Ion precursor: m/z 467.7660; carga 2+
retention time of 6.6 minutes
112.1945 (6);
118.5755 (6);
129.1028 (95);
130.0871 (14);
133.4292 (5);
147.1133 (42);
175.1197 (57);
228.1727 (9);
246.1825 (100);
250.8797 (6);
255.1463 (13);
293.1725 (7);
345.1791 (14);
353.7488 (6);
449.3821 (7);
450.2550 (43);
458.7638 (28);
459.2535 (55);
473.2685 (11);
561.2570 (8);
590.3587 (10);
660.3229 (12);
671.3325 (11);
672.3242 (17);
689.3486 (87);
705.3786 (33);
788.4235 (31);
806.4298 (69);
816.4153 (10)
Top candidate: KTDKTDVK, probability 0.99
Mods: none
Error: +4.6 ppm
Share of listed intensity explained: 77%
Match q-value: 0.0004
Neutral mass: 933.517 Da
Order taken from the database: T5-D6
Peak annotations:
m/z 129.1028: y1-H2O
m/z 130.0871: y1-NH3
m/z 147.1133: y1
m/z 228.1727: y2-H2O
m/z 246.1825: y2
m/z 345.1791: b3
m/z 458.7638: parent-H2O 2+
m/z 459.2535: parent-NH3 2+
m/z 473.2685: b4
m/z 590.3587: y5
m/z 671.3325: b6-H2O
m/z 672.3242: b6-NH3
m/z 689.3486: b6
m/z 705.3786: y6
m/z 788.4235: b7
m/z 806.4298: y7

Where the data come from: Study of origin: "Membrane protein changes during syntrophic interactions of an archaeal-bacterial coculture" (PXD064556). Species in the dataset: Nitratidesulfovibrio vulgaris str. Hildenborough and Methanococcus maripaludis S2. Sample conditions: material: whole cells; medium: CCMA medium, anaerobic, 37 °C; time: stationary phase. Proteins were cut into peptides with trypsin. Recorded with HCD fragmentation (instrument: Orbitrap Exploris 480).